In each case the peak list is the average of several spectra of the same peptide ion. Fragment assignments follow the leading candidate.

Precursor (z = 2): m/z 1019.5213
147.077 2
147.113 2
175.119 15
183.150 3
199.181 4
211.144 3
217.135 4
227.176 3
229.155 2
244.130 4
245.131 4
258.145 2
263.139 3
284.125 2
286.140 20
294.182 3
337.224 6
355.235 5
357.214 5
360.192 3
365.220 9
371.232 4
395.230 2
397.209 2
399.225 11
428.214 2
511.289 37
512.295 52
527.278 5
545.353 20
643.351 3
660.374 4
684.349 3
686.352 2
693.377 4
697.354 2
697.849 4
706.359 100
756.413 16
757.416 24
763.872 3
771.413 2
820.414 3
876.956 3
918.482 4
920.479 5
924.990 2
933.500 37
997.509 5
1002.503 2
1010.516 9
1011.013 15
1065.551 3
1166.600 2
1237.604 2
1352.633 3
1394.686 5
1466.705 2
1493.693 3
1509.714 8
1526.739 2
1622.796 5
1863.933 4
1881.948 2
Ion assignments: y1 = 175.119 | II-CO internal = 199.181 | II internal = 227.176 | a3 = 258.145 | b3 = 286.140 | a4 = 371.232 | b4 = 399.225 | y4 = 545.353 | y5-NH3 = 643.351 | y5 = 660.374 | y12-H2O++ = 697.354 | y12-NH3++ = 697.849 | y12++ = 706.359 | y13++ = 763.872 | y6-NH3 = 771.413 | y14++ = 820.414 | y15++ = 876.956 | y7-NH3 = 918.482 | y16-NH3++ = 924.990 | y16++ = 933.500 | precursor-H2O++ = 1010.516 | precursor-NH3++ = 1011.013 | y8-NH3 = 1065.551 | y9-NH3 = 1166.600 | y12-NH3 = 1394.686 | b14 = 1493.693 | y13-NH3 = 1509.714 | y13 = 1526.739 | y14-NH3 = 1622.796 | b17 = 1863.933
Peptide call: GDIIIDGGNTFFQDTIRR, secure, 99%
Share of listed intensity explained: 57%
Protein match: 6-phosphogluconate dehydrogenase, decarboxylating (gnd, P00350)
Residues: 94-111
Protein's organism: Escherichia coli

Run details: This one is from Escherichia coli. Fragmentation was done with HCD.